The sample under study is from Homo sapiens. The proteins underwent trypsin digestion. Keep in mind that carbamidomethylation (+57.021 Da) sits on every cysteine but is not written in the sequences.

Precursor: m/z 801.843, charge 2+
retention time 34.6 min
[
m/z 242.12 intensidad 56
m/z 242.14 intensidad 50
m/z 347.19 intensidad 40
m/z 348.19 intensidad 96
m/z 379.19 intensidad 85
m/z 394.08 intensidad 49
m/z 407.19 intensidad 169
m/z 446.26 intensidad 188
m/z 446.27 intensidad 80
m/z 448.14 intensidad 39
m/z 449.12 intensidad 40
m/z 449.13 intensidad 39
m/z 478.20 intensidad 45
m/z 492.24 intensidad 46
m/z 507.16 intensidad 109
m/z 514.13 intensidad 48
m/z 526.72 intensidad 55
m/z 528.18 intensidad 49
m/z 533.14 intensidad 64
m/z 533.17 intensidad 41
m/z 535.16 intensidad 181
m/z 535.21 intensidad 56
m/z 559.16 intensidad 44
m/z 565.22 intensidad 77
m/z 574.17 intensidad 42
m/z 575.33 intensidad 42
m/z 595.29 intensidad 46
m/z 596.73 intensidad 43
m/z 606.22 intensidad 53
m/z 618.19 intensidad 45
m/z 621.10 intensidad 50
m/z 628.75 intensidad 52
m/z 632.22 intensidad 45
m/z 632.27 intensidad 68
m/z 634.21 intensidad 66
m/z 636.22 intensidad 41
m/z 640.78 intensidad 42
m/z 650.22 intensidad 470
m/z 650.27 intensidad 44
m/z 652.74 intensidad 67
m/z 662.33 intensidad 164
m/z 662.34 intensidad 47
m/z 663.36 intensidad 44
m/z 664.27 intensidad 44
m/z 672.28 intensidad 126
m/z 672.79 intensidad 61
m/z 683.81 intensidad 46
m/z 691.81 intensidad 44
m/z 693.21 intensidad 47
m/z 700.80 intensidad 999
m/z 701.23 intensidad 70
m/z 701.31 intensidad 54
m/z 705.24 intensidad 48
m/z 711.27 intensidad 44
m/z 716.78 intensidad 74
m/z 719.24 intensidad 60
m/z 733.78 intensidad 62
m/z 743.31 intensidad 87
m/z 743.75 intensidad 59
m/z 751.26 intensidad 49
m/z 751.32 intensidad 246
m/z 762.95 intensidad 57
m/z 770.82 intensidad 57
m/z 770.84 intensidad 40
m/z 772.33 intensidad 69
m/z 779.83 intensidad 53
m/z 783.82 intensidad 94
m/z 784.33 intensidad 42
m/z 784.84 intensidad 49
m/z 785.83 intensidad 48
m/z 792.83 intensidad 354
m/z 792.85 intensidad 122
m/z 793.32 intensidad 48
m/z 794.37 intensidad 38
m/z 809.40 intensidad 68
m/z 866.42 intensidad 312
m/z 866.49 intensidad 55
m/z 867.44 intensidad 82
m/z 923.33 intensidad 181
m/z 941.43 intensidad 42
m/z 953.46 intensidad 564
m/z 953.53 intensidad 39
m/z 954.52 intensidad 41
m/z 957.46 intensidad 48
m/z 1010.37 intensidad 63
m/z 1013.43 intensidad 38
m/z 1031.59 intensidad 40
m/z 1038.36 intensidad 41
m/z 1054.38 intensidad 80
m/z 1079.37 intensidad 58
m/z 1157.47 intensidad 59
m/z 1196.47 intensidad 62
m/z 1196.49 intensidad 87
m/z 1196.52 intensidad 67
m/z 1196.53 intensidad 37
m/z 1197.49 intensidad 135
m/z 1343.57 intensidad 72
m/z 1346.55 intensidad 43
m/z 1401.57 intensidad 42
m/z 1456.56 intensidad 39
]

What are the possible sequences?
#1 TTGFY[+79.9663]SGFSEVAEK [firm, 99%]

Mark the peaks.
242.12 = b3-18, 407.19 = b4, 446.26 = y4, 535.16 = internal-GFY[+79.9663]S, 632.22 = b5-18, 650.22 = b5, 662.33 = y6, 672.28 = y11^2+, 700.80 = y12^2+, 719.24 = b6-18, 751.32 = y13^2+, 792.83 = p-18^2+, 793.32 = p-17^2+, 809.40 = y7, 866.42 = y8, 923.33 = b8-18, 953.46 = y9, 1010.37 = b9-18, 1196.49 = y10, 1343.57 = y11, 1456.56 = b13

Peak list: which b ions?
b4, b5 and b13.

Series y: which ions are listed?
y4, y6, y7, y8, y9, y10, y11, y12 and y13.